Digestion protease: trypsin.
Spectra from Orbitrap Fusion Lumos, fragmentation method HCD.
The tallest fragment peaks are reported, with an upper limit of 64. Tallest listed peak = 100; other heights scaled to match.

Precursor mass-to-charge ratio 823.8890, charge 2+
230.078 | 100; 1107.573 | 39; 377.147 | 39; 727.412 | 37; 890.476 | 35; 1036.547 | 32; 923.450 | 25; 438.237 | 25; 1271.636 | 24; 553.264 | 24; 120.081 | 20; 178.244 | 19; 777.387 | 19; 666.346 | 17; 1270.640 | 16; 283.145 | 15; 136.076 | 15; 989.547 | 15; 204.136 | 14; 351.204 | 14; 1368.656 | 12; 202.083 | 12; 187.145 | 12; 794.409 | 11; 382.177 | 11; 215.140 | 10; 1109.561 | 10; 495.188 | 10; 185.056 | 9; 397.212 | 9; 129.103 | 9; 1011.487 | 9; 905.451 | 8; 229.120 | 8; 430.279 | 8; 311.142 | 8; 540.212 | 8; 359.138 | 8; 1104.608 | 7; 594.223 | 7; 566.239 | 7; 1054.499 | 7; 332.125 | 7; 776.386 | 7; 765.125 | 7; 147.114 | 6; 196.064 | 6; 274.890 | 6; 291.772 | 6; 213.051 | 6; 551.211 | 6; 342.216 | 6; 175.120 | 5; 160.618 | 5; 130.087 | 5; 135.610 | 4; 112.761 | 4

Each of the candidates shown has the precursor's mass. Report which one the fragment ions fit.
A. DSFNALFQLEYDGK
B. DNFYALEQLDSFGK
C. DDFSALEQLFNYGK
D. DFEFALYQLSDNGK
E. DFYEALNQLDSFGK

B, sequence DNFYALEQLDSFGK.

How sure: near certain
Identified fragments: imm(F) 120.08 | y1-H2O 129.10 | y1-NH3 130.09 | imm(Y) 136.08 | y1 147.11 | a2 202.08 | y2 204.14 | b2-NH3 213.05 | int LD 229.12 | b2 230.08 | int FY-CO 283.15 | int FY 311.14 | y3 351.20 | b3-H2O 359.14 | b3 377.15 | int FYA 382.18 | y4 438.24 | b4 540.21 | y5 553.26 | b5-NH3 594.22 | y6 666.35 | y7-NH3 777.39 | y7 794.41 | y8 923.45 | y10 1107.57 | y11 1270.64 | y11 iso1 1271.64